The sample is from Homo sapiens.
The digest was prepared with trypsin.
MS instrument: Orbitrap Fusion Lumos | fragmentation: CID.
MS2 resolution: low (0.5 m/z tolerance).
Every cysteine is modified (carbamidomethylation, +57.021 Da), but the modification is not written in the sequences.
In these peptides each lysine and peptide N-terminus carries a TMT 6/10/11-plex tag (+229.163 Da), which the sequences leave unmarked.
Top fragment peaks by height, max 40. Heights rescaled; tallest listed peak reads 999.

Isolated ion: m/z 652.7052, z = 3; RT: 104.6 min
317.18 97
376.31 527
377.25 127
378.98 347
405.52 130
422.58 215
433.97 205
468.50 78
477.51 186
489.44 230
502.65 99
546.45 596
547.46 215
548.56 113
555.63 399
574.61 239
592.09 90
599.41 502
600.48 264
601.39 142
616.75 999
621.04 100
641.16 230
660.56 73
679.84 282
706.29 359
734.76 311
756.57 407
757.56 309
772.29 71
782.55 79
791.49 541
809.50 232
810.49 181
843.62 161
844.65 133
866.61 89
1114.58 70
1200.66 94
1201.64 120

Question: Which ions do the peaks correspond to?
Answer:
b1 317.18
y1 376.31
y1 13C 377.25
y5 2+ 378.98
b6 2+ 405.52
y6 2+ 422.58
b7 2+ 433.97
b8-H2O 2+ 468.50
b8 2+ 477.51
y2 489.44
y7 2+ 502.65
y3 546.45
y3 13C 547.46
y9 2+ 574.61
b10-H2O 2+ 592.09
b4 599.41
b4 13C 600.48
y11 2+ 679.84
b12 2+ 706.29
b13 2+ 734.76
y5 756.57
y13 2+ 772.29
b6 809.50
y6 843.62
b7 866.61
b10 1200.66

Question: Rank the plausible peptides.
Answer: SPGQPIGSCSPLGLK
How sure: firm